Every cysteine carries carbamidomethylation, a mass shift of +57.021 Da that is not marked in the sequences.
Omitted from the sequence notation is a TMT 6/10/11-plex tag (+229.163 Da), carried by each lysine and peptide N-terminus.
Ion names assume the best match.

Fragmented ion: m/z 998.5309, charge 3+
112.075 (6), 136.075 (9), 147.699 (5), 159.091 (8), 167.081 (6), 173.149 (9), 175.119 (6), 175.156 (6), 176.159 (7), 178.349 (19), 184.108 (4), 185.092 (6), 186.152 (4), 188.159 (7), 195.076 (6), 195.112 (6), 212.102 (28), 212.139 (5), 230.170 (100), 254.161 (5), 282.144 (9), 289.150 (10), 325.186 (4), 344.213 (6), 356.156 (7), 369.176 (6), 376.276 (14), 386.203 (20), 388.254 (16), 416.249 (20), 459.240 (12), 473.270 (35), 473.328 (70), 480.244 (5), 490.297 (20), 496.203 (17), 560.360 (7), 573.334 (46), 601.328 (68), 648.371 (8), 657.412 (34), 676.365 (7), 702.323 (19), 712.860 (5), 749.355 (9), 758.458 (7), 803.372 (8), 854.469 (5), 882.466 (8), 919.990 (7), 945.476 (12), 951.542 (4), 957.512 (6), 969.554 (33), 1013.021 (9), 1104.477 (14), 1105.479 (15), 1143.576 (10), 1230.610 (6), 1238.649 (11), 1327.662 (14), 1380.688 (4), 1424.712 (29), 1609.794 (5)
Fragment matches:
159.091 W immonium
167.081 int PS-H2O
184.108 int PN-CO
185.092 int PS
195.112 int PP
212.102 int PN
230.170 tag ion
254.161 int PR
282.144 int PPS
376.276 y1+
388.254 a1+
416.249 b1+
473.270 b2+
473.328 y2+
480.244 int PPSPT
496.203 int PPDAD
560.360 y3+
573.334 a3+
601.328 b3+
657.412 y4+
758.458 y5+
854.469 a6+
882.466 b6+
919.990 b15++
951.542 y7-H2O+
957.512 y16++
969.554 y7+
1013.021 b17++
Best candidate: WGQPPSPTPVPRPPDADPNTPSPK (confidence 99%)
PTMs: only the fixed ones
Formula: C130[13C]8H211N33[15N]2O39
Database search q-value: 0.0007
Order not fixed by the main ion series: P4-S6, P7-T8, P9-D15, A16-D17, P18-N19

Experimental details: Species listed for the study: Homo sapiens and Mus musculus. Experimental condition: material: patient-derived xenograft tumor; clinical group: ER-positive breast cancer; fraction: 05. The enzyme used for digestion was trypsin. Recorded with HCD fragmentation (instrument: LTQ Orbitrap).